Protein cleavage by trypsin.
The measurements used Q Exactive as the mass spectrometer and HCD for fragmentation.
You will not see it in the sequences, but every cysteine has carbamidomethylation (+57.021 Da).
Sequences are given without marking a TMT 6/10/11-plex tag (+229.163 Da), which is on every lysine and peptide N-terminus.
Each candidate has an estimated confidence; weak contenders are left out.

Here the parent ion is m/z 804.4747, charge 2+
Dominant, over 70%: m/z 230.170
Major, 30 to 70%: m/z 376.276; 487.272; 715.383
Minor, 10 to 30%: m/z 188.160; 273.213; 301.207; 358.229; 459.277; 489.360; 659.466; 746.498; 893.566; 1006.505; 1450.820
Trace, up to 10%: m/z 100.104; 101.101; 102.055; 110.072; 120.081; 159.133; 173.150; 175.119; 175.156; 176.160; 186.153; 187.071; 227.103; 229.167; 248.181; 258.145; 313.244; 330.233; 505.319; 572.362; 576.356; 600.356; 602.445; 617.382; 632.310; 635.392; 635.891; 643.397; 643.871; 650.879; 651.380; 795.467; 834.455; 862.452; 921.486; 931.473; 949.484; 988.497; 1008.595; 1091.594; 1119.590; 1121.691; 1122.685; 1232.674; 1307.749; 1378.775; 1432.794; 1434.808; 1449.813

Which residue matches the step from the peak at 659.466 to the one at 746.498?
Delta = 87.032; match: serine (S) (residue mass 87.032).

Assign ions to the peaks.
m/z 376.276: y1
m/z 489.360: y2
m/z 602.445: y3
m/z 659.466: y4
m/z 746.498: y5
m/z 893.566: y6
m/z 1008.595: y7
m/z 1307.749: y10
m/z 301.207: b1
m/z 358.229: b2
m/z 487.272: b3
m/z 600.356: b4
m/z 715.383: b5
m/z 862.452: b6
m/z 949.484: b7
m/z 1006.505: b8
m/z 1119.590: b9
m/z 1232.674: b10
m/z 931.473: b7-18
m/z 988.497: b8-18
m/z 273.213: a1
m/z 330.233: a2
m/z 459.277: a3
m/z 572.362: a4
m/z 834.455: a6
m/z 921.486: a7
m/z 1091.594: a9
m/z 795.467: parent-18^2
m/z 187.071: int GE
m/z 258.145: int SGL
m/z 102.055: imm. E
m/z 120.081: imm. F
m/z 230.170: intact tag

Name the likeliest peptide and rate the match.
* AGELDFSGLLK: confident

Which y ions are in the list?
y1, y2, y3, y4, y5, y6, y7 and y10.